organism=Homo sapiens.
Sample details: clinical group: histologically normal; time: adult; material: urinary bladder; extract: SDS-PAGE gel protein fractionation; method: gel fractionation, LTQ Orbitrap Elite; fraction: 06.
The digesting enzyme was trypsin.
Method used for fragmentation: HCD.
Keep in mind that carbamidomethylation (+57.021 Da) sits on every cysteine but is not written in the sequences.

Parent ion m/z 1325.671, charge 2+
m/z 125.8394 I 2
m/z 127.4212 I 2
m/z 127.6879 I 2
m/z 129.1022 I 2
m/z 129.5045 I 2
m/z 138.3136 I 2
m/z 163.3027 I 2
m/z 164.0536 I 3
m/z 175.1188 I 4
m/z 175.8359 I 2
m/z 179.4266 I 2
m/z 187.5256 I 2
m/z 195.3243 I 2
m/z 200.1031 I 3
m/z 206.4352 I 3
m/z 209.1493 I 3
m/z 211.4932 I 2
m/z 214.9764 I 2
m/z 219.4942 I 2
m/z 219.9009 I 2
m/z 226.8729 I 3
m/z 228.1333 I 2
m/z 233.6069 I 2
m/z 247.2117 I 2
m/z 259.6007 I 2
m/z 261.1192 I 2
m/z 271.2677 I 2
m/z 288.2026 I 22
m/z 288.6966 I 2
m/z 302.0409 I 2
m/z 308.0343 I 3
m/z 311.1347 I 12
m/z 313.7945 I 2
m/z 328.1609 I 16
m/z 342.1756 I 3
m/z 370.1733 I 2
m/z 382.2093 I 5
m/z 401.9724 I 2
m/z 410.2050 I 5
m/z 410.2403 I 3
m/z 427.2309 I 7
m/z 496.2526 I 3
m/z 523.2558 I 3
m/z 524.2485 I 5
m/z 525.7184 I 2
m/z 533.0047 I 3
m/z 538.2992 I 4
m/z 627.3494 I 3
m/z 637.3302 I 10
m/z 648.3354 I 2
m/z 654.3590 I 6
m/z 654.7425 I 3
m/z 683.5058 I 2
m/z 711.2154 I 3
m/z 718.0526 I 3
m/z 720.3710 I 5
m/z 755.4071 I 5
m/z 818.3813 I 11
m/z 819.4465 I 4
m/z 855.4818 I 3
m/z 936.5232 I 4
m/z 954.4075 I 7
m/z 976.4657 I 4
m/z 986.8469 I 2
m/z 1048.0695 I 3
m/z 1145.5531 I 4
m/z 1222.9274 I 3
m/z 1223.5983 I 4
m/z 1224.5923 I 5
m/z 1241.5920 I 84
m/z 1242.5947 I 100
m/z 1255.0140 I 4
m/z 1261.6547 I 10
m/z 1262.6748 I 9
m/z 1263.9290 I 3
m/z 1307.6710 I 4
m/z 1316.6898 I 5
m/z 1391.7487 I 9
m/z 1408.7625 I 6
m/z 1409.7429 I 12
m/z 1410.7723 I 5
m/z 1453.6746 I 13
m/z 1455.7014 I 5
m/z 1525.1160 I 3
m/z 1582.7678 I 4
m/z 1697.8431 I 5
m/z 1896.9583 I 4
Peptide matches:
  QAQVNLTVVDKPDPPAGTPCASDIR isolated at M+1 - 90%
PTMs: only the fixed ones; Calculated monoisotopic mass: 2648.3228 Da; Share of listed intensity explained: 61%; Bonds covered: 11 of 24; Protein match: Myosin light chain kinase, smooth muscle (MYLK, Q15746); Organism: Homo sapiens
Fragment assignments: 175.1188 (y1 +R), 288.2026 (y2 +I), 818.3813 (y7), 976.4657 (y9 +GT), 1241.5920 (y12 +PPA), 1453.6746 (y14 +PD), 200.1031 (b2 +QA), 328.1609 (b3 +Q), 427.2309 (b4 +V), 654.3590 (b6 +NL), 755.4071 (b7 +T), 1408.7625 (b13), 1223.5983 (y12-H2O), 311.1347 (b3-NH3), 410.2050 (b4-NH3), 523.2558 (b5-H2O), 524.2485 (b5-NH3), 637.3302 (b6-NH3), 936.5232 (b9-NH3), 228.1333 (int QV), 342.1756 (int QVN), 1224.5923 (y12-H2O isotope), 1242.5947 (y12 isotope)